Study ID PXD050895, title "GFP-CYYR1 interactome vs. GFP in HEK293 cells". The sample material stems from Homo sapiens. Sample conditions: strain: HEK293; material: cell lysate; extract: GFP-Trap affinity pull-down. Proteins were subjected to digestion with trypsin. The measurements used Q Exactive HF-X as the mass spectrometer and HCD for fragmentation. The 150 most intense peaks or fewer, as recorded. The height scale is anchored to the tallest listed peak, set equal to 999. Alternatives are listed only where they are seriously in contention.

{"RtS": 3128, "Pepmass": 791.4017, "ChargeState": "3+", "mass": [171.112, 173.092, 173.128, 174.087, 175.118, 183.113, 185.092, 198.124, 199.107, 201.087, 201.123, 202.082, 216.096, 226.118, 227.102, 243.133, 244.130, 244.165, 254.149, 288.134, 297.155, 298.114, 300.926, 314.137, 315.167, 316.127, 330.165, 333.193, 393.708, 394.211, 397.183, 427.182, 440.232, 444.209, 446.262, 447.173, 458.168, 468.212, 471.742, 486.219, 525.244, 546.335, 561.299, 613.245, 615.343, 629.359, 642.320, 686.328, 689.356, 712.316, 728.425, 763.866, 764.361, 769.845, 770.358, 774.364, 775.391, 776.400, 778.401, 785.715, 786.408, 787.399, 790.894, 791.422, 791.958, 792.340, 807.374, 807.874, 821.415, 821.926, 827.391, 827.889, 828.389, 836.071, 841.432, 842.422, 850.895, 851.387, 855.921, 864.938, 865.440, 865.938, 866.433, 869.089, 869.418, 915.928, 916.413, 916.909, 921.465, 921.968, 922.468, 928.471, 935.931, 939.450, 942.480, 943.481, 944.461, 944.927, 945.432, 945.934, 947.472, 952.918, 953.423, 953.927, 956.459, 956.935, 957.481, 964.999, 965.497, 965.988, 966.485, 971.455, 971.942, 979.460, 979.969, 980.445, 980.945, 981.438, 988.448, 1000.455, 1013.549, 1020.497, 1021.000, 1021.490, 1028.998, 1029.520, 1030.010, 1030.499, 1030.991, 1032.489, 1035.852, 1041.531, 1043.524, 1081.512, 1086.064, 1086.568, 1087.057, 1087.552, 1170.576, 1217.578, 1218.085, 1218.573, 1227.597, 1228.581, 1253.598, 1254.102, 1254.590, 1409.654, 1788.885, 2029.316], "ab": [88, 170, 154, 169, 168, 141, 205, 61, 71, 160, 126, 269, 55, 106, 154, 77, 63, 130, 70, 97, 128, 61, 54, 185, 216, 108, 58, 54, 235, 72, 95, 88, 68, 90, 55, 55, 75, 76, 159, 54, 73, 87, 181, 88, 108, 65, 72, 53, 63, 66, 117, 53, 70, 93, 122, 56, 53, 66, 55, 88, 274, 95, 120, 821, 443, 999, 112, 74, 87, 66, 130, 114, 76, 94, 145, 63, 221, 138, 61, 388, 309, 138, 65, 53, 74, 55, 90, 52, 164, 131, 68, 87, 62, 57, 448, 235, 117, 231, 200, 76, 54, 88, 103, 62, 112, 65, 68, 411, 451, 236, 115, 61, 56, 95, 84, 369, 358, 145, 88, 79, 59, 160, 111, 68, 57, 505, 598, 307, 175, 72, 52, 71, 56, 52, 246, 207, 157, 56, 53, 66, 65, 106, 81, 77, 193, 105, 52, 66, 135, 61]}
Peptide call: NSLESISSIDRELSPEGPGKEK - very likely
Modifications: none
Formula: C99H166N28O39
Monoisotopic mass: 2371.1867 Da
Error: -1.4 ppm
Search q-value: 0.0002
Protein: Protein scribble homolog (SCRIB, Q14160)
Position in protein: 1219-1240
Taxon: Homo sapiens
Order taken from the database: N1-S2, S8-R11, E12-L13, P15-E16, G17-P18, G19-K22
Ion assignments: a2 (174.087); b2 (202.082); b3-18 (297.155); b3 (315.167); internal-SLE (330.165); b4-17 (427.182); b4 (444.209); y6 (615.343); precursor-17^3 (785.715); y15^2 (821.415); y8 (841.432); y16-18^2 (855.921); y16^2 (864.938); y16^2 13C (865.440); y16^2 13C2 (865.938); y16^2 13C3 (866.433); y17^2 (921.465); y17^2 13C (921.968); y17^2 13C2 (922.468); y9 (928.471); b18-18^2 (947.472); b18^2 (956.459); y18^2 (964.999); y18^2 13C (965.497); y19-18^2 (1020.497); y19-18^2 13C (1021.000); y19^2 (1029.520); y20^2 (1086.064); y20^2 13C (1086.568); y11 (1170.576)